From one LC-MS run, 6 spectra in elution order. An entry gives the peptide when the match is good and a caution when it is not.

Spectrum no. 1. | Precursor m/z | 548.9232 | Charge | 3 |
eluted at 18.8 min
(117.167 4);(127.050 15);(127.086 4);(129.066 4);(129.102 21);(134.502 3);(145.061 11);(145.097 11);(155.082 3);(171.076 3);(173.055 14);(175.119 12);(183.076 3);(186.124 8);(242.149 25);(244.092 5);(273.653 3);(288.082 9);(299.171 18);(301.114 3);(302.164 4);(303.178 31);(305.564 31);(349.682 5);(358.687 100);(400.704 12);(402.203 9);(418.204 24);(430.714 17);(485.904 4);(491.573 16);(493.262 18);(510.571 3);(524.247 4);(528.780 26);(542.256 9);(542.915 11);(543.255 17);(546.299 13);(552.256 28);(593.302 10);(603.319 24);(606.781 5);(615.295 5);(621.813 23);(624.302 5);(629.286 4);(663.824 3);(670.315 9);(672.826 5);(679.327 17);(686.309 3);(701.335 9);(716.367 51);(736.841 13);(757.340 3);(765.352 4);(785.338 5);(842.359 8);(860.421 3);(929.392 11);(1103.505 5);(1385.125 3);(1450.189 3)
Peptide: GDAGP[+15.9949]KGADGSP[+15.9949]GKDGAR
Est. probability: 0.70
Annotated peaks: y7²⁺ 358.687, y7 716.367, y3 303.178, y12²⁺ 552.256, internal P[+15.9949]K 242.149, y6 603.319, y4 418.204, internal GP[+15.9949]K 299.171, y9²⁺ 430.714, y16³⁺ 491.573, b2 173.055, y5 546.299, y1 175.119, b11 929.392, p-H2O³⁺ 542.915, a2 145.061, y15²⁺ 701.335, y8²⁺ 402.203, b6 542.256, b8 670.315, b10 842.359, internal KG 186.124, y12 1103.505, y14²⁺ 672.826, b3 244.092, b9 785.338, y7-H2O²⁺ 349.682, internal AG 129.066, b6-H2O 524.247, y6²⁺ 302.164, b4 301.114, internal GP[+15.9949] 171.076, y5²⁺ 273.653, y14-H2O²⁺ 663.824, y9 860.421

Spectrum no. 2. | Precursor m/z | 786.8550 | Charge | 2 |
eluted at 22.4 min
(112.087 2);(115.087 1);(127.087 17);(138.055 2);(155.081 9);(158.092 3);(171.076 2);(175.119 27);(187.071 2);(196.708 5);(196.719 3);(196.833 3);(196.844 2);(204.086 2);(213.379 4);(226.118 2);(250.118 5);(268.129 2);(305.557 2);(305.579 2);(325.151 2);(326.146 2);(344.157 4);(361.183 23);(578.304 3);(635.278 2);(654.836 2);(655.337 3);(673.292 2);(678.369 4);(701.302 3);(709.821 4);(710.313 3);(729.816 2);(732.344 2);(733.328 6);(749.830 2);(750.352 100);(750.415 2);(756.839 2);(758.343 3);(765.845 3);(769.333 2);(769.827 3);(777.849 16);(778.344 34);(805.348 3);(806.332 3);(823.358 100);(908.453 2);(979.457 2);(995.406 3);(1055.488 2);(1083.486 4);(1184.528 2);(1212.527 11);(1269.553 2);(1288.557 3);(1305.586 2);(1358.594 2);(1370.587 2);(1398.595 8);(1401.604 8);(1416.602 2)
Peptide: GPP[+15.9949]GPRGDP[+15.9949]GYEGER
Est. probability: 0.75
Annotated peaks: y7 823.358, b8 750.352, p-NH3²⁺ 778.344, y1 175.119, y3 361.183, a2 127.087, p-H2O²⁺ 777.849, b12 1212.527, b2 155.081, y13-NH3 1401.604, b14 1398.595, b8-NH3 733.328, b3-H2O 250.118, y13²⁺ 709.821, b11 1083.486, y3-NH3 344.157, y6 710.313, y1-NH3 158.092, y7-NH3 806.332, y13-NH3²⁺ 701.302, y12-NH3 1288.557, y14²⁺ 758.343, b6 578.304, y9 995.406, y7-H2O 805.348, a12 1184.528, y14-NH3²⁺ 749.830, b13 1269.553, y12 1305.586, imm R-NH3 112.087, a11 1055.488, b8-H2O 732.344, internal P[+15.9949]G 171.076, b3 268.129, b4 325.151, internal EG 187.071, b13²⁺ 635.278

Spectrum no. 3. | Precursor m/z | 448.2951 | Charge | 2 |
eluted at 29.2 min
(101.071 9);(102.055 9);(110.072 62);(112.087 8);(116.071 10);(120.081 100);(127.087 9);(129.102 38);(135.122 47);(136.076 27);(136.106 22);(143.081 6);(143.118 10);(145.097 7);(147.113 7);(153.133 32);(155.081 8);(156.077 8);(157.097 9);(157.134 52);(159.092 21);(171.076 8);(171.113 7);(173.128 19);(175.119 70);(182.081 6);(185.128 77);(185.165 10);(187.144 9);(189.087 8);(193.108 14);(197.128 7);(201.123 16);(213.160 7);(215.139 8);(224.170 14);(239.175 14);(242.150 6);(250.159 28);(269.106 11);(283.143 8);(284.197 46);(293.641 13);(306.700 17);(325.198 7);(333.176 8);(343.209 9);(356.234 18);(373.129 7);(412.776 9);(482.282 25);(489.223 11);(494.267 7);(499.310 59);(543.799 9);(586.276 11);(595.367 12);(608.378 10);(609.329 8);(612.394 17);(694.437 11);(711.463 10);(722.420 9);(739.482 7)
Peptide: ALVLPARR
Est. probability: 0.98
Calculated mass: 894.5763 Da | Matched intensity: 39%
Annotated peaks: b2 185.128, y1 175.119, y4 499.310, a2 157.134, b3 284.197, y4²⁺ 250.159, y4-NH3 482.282, y6²⁺ 356.234, y5²⁺ 306.700, y5 612.394, y5-NH3 595.367, y6-NH3 694.437, y6 711.463, y7²⁺ 412.776, imm R-NH3 112.087, internal PAR 325.198

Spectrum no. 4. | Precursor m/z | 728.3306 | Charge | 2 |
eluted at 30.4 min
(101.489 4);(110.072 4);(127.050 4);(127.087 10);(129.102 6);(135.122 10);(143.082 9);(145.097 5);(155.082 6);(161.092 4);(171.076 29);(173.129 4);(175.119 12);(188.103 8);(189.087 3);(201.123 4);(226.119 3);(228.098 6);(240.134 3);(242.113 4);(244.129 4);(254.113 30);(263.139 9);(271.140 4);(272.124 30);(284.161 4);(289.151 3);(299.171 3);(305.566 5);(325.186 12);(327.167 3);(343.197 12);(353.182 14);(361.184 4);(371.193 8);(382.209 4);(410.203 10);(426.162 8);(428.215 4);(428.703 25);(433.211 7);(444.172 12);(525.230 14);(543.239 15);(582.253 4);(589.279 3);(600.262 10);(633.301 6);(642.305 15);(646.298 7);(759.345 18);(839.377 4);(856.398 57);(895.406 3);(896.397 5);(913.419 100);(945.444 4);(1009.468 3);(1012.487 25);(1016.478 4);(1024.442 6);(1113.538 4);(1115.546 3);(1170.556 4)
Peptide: GDP[+15.9949]GTVGPP[+15.9949]GPMGER
Est. probability: 0.75
Annotated peaks: y9 913.419, y8 856.398, internal P[+15.9949]GT-H2O 254.113, internal P[+15.9949]GT 272.124, internal P[+15.9949]G 171.076, y10 1012.487, y8²⁺ 428.703, y7 759.345, y13²⁺ 642.305, b6 543.239, b6-H2O 525.230, b5 444.172, y1 175.119, internal GP-CO 127.087, b7 600.262, internal P[+15.9949]G-CO 143.082, b5-H2O 426.162, internal P[+15.9949]GTV 371.193, y6 646.298, y13-H2O²⁺ 633.301, internal GP 155.082, y9-NH3 896.397, internal TV-CO 173.129, y12 1170.556, y8-NH3 839.377, internal P[+15.9949]GTVG 428.215, internal TV 201.123, b7-H2O 582.253, y11 1113.538, y3 361.184, y9-H2O 895.406, y5 589.279

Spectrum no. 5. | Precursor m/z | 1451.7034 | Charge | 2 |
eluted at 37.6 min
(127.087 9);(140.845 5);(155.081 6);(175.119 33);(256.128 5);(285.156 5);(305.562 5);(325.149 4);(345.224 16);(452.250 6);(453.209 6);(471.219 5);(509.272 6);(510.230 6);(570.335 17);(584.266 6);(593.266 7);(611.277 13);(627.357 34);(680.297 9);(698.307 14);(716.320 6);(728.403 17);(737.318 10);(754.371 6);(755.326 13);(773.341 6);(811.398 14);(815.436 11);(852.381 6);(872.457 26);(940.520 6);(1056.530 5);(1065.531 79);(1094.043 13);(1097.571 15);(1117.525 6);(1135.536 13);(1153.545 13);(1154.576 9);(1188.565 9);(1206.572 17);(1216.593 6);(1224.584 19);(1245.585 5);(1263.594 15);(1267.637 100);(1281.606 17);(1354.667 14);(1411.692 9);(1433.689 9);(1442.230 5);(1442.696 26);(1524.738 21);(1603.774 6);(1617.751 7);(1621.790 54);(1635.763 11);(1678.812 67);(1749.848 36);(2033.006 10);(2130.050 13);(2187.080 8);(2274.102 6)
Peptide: GPTGSAGTSGPP[+15.9949]GLAGPP[+15.9949]GSP[+15.9949]GPQGSTGPQGIR
Est. probability: 0.70
Annotated peaks: y13 1267.637, y23²⁺ 1065.531, y18 1678.812, y17 1621.790, y19 1749.848, y6 627.357, y1 175.119, y9 872.457, p-H2O²⁺ 1442.696, y16 1524.738, b15 1224.584, y7 728.403, b16 1281.606, b15-H2O 1206.572, y5 570.335, y3 345.224, b16-H2O 1263.594, y11 1097.571, y14 1354.667, b9-H2O 698.307, y17²⁺ 811.398, y23 2130.050, b14-H2O 1135.536, b8-H2O 611.277, b14 1153.545, y24²⁺ 1094.043, b10-H2O 755.326, b20 1635.763, y8 815.436, y22 2033.006, y15 1411.692, a2 127.087, y24 2187.080, b20-H2O 1617.751, b6-H2O 453.209, b11-H2O 852.381, y17-H2O 1603.774, y27²⁺ 1216.593, b7-H2O 510.230, internal PP[+15.9949]GLA 452.250, b2 155.081, b9 716.320, internal PP[+15.9949]GLAG 509.272, y25 2274.102, b10 773.341, b6 471.219, b3 256.128, y23-H2O²⁺ 1056.530, internal GPP[+15.9949]G 325.149

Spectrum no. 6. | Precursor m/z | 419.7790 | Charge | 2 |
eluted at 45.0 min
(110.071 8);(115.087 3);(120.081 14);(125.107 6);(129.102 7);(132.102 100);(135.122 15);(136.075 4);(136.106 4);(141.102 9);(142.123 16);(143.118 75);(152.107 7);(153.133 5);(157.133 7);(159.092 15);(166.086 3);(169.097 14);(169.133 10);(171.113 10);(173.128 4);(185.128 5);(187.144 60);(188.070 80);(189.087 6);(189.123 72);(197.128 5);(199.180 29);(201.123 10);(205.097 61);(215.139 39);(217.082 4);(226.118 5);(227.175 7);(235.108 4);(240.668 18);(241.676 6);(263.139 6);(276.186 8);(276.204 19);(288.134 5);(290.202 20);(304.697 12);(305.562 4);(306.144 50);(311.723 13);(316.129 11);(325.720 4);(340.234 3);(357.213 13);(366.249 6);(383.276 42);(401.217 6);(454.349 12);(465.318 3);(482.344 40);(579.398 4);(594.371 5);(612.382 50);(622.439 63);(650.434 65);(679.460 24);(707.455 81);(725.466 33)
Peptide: LLRVPAGL
Est. probability: 0.99
Calculated mass: 837.5436 Da | Matched intensity: 54%
Annotated peaks: y1 132.102, b7 707.455, y2 189.123, b6 650.434, a6 622.439, y6 612.382, b3 383.276, b4 482.344, y7 725.466, a2 199.180, a7 679.460, b5²⁺ 290.202, internal PA 169.097, y4 357.213, a4 454.349, internal VP-CO 169.133, y2-H2O 171.113, internal PA-CO 141.102, b2 227.175, b3-NH3 366.249, b4²⁺ 241.676, internal PAG 226.118, internal VP 197.128, b5 579.398, b6²⁺ 325.720, b4-NH3 465.318

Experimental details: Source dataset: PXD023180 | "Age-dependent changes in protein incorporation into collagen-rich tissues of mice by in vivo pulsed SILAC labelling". Sample origin: Mus musculus. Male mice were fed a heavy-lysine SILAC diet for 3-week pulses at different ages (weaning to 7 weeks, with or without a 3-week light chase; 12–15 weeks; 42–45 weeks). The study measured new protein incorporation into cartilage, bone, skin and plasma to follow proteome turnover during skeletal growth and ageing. Experimental condition: treatment: pulsed SILAC heavy lysine diet. Digestion enzyme: trypsin. Method used for fragmentation: HCD.